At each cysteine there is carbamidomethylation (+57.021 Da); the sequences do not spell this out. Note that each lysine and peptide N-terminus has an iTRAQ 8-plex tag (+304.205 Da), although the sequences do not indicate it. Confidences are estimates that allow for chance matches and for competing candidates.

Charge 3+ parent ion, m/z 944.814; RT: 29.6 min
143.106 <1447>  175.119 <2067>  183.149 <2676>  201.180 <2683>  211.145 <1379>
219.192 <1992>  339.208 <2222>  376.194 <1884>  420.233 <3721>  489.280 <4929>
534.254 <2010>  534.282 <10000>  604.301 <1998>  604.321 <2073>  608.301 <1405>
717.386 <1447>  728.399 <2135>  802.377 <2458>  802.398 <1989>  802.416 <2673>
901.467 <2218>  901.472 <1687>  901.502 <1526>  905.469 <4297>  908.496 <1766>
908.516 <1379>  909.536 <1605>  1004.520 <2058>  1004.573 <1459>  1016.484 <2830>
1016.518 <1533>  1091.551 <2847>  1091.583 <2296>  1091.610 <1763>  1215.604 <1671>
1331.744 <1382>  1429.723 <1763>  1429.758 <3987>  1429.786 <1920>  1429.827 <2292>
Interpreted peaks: y1 (175.119), y3 (376.194), y4 (489.280), y5 (604.301), y6 (717.386), y8 (905.469), y9 (1004.520), y10 (1091.583), y13 (1429.758), b1 (420.233), b2 (534.282), b5 (802.398), b6 (901.467), b7 (1016.484), b9 (1215.604), int. PL-CO (183.149), int. PL (211.145)
Top hit: DNPGNVDQASTPLQSVSTLDLSNR
Posterior probability: 0.99
Other contenders: none
Modified residues: only the fixed ones
Backbone bonds with an ion: 15 of 23
Observed mass: 2831.420 Da
Order taken from the database: P3-N5, Q8-A9, S10-T11, P12-Q14, S17-T18, S22-N23

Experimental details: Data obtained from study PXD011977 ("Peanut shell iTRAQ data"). The biological source of the sample is Arachis hypogaea. Conditions of this sample: run type: fraction series; material: shell; extract: high-pH reversed-phase peptide fraction; itraq channels: mixed treatment conditions. Proteins were cut into peptides with trypsin. Instrument used: TripleTOF 5600.